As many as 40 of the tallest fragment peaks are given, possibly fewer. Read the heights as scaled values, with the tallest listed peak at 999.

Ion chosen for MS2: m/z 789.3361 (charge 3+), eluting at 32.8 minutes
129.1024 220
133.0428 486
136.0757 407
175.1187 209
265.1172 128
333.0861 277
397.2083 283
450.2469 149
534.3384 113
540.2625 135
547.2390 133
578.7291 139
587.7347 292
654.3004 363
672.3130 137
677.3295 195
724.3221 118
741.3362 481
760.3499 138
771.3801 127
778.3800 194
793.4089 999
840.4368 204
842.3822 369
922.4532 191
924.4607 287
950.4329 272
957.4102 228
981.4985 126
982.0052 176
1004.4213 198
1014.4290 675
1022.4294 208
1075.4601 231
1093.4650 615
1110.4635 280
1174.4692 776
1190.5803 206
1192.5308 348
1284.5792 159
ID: EYEKDLEDAVC(cam)GDTSGM(ox)FQR
Match probability: 0.99
Mods: carbamidomethylation on C11 and oxidation on M17
Monoisotopic mass: 2364.9838 Da
Backbone bonds with an ion: 10 of 19
Identified fragments: 133.04 imm. C(cam), 136.08 imm. Y, 175.12 y1, 265.12 a2, 333.09 C(cam)GD internal, 450.25 y3, 547.24 b9^2, 578.73 y10-H2O^2, 587.73 y10^2, 654.30 y5, 741.34 y6, 760.35 b6-H2O, 778.38 y7-CH4SO, 842.38 y7, 950.43 y9-CH4SO, 957.41 y8, 1004.42 b8-H2O, 1014.43 y9, 1022.43 b8, 1075.46 b9-H2O, 1093.47 b9, 1110.46 y19-NH3^2, 1174.47 y10, 1192.53 b10

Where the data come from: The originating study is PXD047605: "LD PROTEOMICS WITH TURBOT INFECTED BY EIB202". Origin (species): Scophthalmus maximus. Sample details: material: liver lipid droplets; time: 48 hours post-injection; treatment: PBS injection (control). Digestion: trypsin. The spectra come from Q Exactive HF, and fragmentation was by HCD.